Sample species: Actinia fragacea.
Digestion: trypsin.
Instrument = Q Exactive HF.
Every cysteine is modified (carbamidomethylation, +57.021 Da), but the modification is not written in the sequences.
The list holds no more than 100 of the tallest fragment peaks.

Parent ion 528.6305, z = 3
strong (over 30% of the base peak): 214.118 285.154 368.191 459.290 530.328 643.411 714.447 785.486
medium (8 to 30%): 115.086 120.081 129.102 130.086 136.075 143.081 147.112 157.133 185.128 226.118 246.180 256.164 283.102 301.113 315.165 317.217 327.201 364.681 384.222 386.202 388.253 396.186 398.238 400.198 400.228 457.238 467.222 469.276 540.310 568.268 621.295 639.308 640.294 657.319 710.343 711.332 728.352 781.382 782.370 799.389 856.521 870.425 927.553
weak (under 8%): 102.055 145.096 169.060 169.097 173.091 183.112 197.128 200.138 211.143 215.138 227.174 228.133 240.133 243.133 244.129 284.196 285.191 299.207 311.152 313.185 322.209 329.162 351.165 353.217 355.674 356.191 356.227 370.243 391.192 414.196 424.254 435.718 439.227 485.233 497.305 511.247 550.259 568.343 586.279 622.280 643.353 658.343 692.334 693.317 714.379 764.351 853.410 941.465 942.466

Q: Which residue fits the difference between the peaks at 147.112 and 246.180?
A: Measured gap 99.068 versus residue mass 99.068: a match to valine (V).

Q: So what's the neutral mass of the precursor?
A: By the relation M = (m/z − 1.00728) × 3, M is 1582.870 Da.

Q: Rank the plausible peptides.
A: EGNIATAAAAALAAAAVK [very high, 99%]

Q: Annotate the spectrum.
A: 102.055 (a1), 115.086 (internal-AA-CO), 129.102 (y1-H2O), 130.086 (y1-NH3), 143.081 (internal-AA), 145.096 (internal-AT-CO), 147.112 (y1), 157.133 (internal-IA-CO), 169.060 (b2-H2O), 173.091 (internal-AT), 185.128 (internal-IA), 200.138 (internal-NI-CO), 214.118 (internal-AAA), 226.118 (internal-ATA-H2O), 228.133 (internal-NI), 244.129 (internal-ATA), 246.180 (y2), 256.164 (internal-AAL), 283.102 (b3-H2O), 285.154 (internal-GNI), 299.207 (y3-H2O), 301.113 (b3), 313.185 (internal-AAAV), 315.165 (internal-ATAA), 317.217 (y3), 322.209 (y7²⁺), 327.201 (internal-AAAL), 356.191 (internal-GNIA), 370.243 (y4-H2O), 386.202 (a4), 388.253 (y4), 396.186 (b4-H2O), 414.196 (b4), 457.238 (a5), 459.290 (y5), 467.222 (b5-H2O), 485.233 (b5), 530.328 (y6), 568.268 (b6-H2O), 586.279 (b6), 639.308 (b7-H2O), 640.294 (b7-NH3), 643.411 (y7), 657.319 (b7), 710.343 (b8-H2O), 711.332 (b8-NH3), 714.447 (y8), 728.352 (b8), 781.382 (b9-H2O), 782.370 (b9-NH3), 785.486 (y9), 799.389 (b9), 856.521 (y10), 870.425 (b10), 927.553 (y11), 941.465 (b11), 942.466 (b11 13C)

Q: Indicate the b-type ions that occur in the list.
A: b3, b4, b5, b6, b7, b8, b9, b10 and b11.

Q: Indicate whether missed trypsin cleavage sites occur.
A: None were missed.

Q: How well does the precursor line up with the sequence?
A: Calculated m/z 528.6299 implies an error of +1.1 ppm.